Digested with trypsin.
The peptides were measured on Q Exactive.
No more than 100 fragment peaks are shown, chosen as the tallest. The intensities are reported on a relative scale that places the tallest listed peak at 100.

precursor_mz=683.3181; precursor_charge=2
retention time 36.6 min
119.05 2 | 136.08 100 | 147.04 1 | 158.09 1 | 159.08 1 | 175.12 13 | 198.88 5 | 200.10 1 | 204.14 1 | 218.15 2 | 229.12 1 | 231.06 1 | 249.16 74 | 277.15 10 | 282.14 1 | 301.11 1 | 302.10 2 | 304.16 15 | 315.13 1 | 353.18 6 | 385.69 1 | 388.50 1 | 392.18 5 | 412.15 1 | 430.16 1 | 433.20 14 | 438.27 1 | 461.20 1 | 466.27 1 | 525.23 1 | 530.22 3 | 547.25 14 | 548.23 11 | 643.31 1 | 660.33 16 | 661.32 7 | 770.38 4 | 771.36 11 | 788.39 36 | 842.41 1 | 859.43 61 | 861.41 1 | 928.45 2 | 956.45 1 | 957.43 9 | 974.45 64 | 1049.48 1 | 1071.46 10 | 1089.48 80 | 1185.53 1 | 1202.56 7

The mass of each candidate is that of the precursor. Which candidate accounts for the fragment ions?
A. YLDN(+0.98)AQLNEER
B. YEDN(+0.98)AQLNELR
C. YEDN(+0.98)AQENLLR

Selected: A, YLDN(+0.98)AQLNEER. The matched b and y ions number 12 for A, 2 for B and 2 for C.

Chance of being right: 99%
Assigned peaks: y1 +R 175.12 | y2 +E 304.16 | y3 +E 433.20 | y4 +N 547.25 | y5 +L 660.33 | y6 +Q 788.39 | y7 +A 859.43 | y8 +N(+0.98) 974.45 | y9 +D 1089.48 | y10 +L 1202.56 | b2 +YL 277.15 | b3 +D 392.18 | y1-NH3 158.09 | y4-NH3 530.22 | y5-NH3 643.31 | y6-H2O 770.38 | y6-NH3 771.36 | y6-H2O++ 385.69 | y8-H2O 956.45 | y8-NH3 957.43 | y9-H2O 1071.46 | y10-NH3 1185.53 | a2 249.16 | int(AQ) 200.10 | int(LD) 229.12 | int(DN(+0.98)) 231.06 | int(DN(+0.98)A) 302.10 | int(N(+0.98)AQ) 315.13 | int(DN(+0.98)AQ) 430.16 | immonium Y 136.08